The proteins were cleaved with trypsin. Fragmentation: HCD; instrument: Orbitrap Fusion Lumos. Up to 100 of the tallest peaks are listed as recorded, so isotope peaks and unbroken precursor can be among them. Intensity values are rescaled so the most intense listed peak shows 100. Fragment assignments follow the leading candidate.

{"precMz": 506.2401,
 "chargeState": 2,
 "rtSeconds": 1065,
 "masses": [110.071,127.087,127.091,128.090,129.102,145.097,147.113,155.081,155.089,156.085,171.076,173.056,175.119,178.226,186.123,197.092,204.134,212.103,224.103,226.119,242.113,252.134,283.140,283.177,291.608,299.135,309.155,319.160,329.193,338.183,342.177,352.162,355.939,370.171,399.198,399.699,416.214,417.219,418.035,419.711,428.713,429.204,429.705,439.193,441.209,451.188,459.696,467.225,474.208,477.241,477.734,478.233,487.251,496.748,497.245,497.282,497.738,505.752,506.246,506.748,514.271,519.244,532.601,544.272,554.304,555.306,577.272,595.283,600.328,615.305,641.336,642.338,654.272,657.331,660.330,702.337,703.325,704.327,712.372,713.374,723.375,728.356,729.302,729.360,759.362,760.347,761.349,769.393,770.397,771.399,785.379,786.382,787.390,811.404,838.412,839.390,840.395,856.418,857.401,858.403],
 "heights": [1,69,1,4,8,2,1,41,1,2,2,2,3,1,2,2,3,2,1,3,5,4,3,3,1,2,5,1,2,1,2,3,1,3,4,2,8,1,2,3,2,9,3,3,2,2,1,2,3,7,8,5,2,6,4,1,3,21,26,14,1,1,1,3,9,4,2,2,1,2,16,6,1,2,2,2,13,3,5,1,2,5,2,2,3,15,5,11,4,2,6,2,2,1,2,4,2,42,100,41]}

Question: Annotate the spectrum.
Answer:
| m/z | ion |
|---|---|
| 127.087 | a2 |
| 128.090 | a2 iso1 |
| 129.102 | y1-H2O |
| 147.113 | y1 |
| 155.081 | b2 |
| 156.085 | b2 iso1 |
| 186.123 | y2-H2O |
| 204.134 | y2 |
| 224.103 | internal GPS-H2O |
| 242.113 | internal GPS |
| 252.134 | b3 |
| 299.135 | internal GPSG |
| 309.155 | b4 |
| 352.162 | y7 2+ |
| 429.204 | y9 2+ |
| 429.705 | y9 2+ iso1 |
| 477.734 | y10 2+ |
| 478.233 | y10 2+ iso1 |
| 519.244 | y5 |
| 703.325 | y7 |
| 704.327 | y7 iso1 |
| 760.347 | y8 |
| 761.349 | y8 iso1 |
| 839.390 | y9-H2O |
| 840.395 | y9-H2O iso1 |
| 857.401 | y9 |
| 858.403 | y9 iso1 |

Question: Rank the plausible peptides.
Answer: GPPGPSGEEGK (confidence 99%)

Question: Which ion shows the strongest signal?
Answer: At m/z 857.401: y9, corresponding to the last 9 residues (PGPSGEEGK), charge 1+.

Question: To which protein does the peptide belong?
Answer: Collagen alpha-2(I) chain (COL1A2, P08123), residues 370 to 380.

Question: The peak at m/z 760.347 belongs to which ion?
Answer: The peak at m/z 760.347 comes from y8, that is, the last 8 residues (GPSGEEGK), charge 1+.

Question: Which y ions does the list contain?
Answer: y1, y2, y5, y7, y8, y9 and y10.